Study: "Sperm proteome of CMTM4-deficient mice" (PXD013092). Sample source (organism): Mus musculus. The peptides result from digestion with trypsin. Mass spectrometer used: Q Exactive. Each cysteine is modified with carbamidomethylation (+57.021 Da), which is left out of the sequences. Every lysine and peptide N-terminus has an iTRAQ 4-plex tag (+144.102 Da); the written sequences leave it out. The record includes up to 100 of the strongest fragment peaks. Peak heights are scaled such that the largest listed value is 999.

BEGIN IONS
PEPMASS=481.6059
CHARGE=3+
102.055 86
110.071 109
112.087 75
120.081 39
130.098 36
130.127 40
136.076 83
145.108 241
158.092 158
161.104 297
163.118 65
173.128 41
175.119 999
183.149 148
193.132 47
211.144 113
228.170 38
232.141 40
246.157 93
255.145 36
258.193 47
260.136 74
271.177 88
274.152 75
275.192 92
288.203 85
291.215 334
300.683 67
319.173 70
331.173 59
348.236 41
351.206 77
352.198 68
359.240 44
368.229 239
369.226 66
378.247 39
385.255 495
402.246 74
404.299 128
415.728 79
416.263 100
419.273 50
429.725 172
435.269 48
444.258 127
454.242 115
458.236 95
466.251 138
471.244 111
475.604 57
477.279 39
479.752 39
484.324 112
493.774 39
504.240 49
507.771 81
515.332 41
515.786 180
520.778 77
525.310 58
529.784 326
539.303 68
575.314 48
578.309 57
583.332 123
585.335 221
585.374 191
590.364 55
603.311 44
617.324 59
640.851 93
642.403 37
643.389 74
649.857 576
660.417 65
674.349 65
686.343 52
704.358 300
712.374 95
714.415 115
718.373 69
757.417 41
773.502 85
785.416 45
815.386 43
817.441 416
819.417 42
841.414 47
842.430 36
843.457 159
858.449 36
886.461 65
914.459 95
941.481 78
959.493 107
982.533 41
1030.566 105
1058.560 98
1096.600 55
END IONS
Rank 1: EGIREETVPLR - 99%
Explained intensity: 50%
Cleavages seen: 10 of 10
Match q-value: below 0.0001
Protein match: Proteasome subunit beta type-1 (Psmb1, O09061)
Location: 228-238
Neutral mass: 1441.796 Da
Annotation: y1 at 175.119, y2 at 288.203, y3 at 385.255, y3^2+ at 193.132, y4 at 484.324, y5 at 585.374, y6 at 714.415, y7 at 843.457, y10^2+ at 585.335, b1 at 274.152, b2 at 331.173, b3 at 444.258, b4^2+ at 300.683, b6 at 858.449, b6^2+ at 429.725, b7 at 959.493, b8 at 1058.560, b8^2+ at 529.784, b9^2+ at 578.309, y1-17 at 158.092, y2-17 at 271.177, y3-17 at 368.229, y8-17 at 982.533, b4-17 at 583.332, b5-17 at 712.374, b6-17 at 841.414, b7-18 at 941.481, b7-18^2+ at 471.244, b8-18^2+ at 520.778, a1 at 246.157, a3 at 416.263, a8 at 1030.566, parent-18^3+ at 475.604, int. PL-28 at 183.149, int. PL at 211.144, Imm-E at 102.055, Imm-R-17 at 112.087, whole tag at 145.108